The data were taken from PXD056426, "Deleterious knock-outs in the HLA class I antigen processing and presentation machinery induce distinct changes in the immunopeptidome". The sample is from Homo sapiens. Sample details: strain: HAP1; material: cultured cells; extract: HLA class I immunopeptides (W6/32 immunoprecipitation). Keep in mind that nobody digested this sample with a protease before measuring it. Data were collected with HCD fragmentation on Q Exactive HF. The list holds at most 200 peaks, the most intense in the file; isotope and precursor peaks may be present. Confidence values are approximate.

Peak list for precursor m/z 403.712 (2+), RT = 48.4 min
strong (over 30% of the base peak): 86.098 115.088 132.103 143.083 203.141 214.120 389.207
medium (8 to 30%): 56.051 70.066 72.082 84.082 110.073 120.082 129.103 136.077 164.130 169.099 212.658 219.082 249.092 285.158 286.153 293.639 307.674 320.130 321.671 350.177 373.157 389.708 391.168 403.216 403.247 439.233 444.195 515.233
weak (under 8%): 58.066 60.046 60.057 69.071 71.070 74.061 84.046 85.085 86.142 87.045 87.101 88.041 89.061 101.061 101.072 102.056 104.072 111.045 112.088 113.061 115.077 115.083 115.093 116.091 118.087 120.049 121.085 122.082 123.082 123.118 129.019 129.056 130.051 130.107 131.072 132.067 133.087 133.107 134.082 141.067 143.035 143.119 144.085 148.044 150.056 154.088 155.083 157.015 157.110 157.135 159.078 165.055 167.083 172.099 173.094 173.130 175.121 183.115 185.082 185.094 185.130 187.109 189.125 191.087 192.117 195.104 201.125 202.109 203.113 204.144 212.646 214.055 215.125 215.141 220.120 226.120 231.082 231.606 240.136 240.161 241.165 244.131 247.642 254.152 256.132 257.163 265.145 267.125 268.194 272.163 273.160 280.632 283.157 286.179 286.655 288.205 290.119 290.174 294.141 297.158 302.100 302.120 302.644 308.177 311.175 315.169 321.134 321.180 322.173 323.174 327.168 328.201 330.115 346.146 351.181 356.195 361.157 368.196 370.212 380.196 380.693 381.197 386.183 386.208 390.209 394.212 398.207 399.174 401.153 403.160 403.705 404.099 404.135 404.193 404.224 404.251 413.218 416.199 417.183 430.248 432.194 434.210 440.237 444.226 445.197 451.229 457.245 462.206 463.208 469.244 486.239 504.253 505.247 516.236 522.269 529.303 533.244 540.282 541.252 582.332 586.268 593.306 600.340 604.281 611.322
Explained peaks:
* 74.061 = T immonium
* 86.098 = L/I immonium
* 87.101 = L/I immonium 13C
* 115.088 = a2
* 116.091 = a2 13C
* 132.103 = y1
* 133.107 = y1 13C
* 143.083 = b2
* 144.085 = b2 13C
* 155.083 = int AT-H2O
* 173.094 = int AT
* 185.130 = y2-H2O
* 191.087 = int M[+15.9949]A-CO
* 203.141 = y2
* 204.144 = y2 13C
* 214.120 = b3
* 215.125 = b3 13C
* 219.082 = int M[+15.9949]A
* 226.120 = int AAT-H2O
* 231.082 = int TM[+15.9949]-H2O
* 244.131 = int AAT
* 249.092 = int TM[+15.9949]
* 257.163 = a4
* 285.158 = b4
* 286.179 = y3-CH4SO
* 302.120 = int ATM[+15.9949]-H2O
* 315.169 = int AAAT
* 320.130 = int ATM[+15.9949]
* 321.134 = int ATM[+15.9949] 13C
* 328.201 = a5
* 350.177 = y3
* 351.181 = y3 13C
* 356.195 = b5
* 391.168 = int AATM[+15.9949]
* 403.705 = parent²⁺
* 439.233 = b6-H2O
* 440.237 = b6-H2O 13C
* 451.229 = y4
* 457.245 = b6
* 504.253 = y5-H2O
* 522.269 = y5
* 529.303 = y6-CH4SO
* 540.282 = b7-CH4SO
* 586.268 = b7-H2O
* 593.306 = y6
* 600.340 = y7-CH4SO
* 604.281 = b7
* 611.322 = b8-CH4SO
Leading candidate: AAAAATM[+15.9949]AL
Probability: 99%
PTMs: oxidation on M7
Molecular formula: C33H59N9O12S
Monoisotopic mass: 805.4004 Da
Share of listed intensity explained: 46%
Cleavages seen: 7 of 8
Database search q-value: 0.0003
Protein match: Inner centromere protein (INCENP, Q9NQS7)
Taxon: Homo sapiens
Order taken from the database: none